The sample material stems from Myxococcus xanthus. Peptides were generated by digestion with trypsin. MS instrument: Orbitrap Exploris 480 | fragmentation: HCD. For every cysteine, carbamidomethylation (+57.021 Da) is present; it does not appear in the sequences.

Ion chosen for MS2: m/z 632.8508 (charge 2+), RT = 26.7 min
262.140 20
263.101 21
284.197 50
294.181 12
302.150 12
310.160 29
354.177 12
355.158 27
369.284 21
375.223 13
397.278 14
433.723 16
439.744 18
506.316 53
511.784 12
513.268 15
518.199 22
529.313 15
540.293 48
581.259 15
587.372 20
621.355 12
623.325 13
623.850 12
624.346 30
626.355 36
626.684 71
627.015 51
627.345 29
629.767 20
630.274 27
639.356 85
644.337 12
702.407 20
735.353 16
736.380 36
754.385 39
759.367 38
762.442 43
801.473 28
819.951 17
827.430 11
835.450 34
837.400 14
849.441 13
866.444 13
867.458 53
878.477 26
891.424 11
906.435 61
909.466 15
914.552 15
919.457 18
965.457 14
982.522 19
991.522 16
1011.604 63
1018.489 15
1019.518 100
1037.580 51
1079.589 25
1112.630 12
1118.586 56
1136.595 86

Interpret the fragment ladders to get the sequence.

The precursor appears at m/z 632.8508 with charge 2+; its neutral mass is 1263.687 Da.

y ions read from the C-terminal end; the starting point is water plus a proton (19.018):
y? 621.355: +602.337 = a gap (residues unknown)
y? 736.380: +115.025 = D
y? 835.450: +99.070 = V
y? 982.522: +147.072 = F
y? 1079.589: +97.067 = P
y? 1136.595: +57.006 = G
Gap from the last y ion to MH+: 128.10 = K

Reading the b ions from the N-terminus, with a proton (1.007) as the start:
b? 529.313: +528.306 = a gap (residues unknown)
b? 644.337: +115.024 = D
b? 759.367: +115.030 = D
b? 906.435: +147.068 = F
b? 1019.518: +113.083 = L/I
b? 1118.586: +99.068 = V
MH+ - H2O - last b ion: 128.10 = K

It matches KGPFVDDFLVK, which is 1263.686 Da by calculation. The mass differences alone cannot distinguish L from I.

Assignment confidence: near certain, 99%
Marked peaks: internal-GPF 302.150, b5+ 529.313, y9++ 540.293, y5+ 621.355, precursor-H2O++ 623.850, precursor-NH3++ 624.346, b6+ 644.337, y6+ 736.380, b7+ 759.367, y7+ 835.450, b8+ 906.435, y8+ 982.522, a9+ 991.522, b9+ 1019.518, y9+ 1079.589, b10+ 1118.586, y10+ 1136.595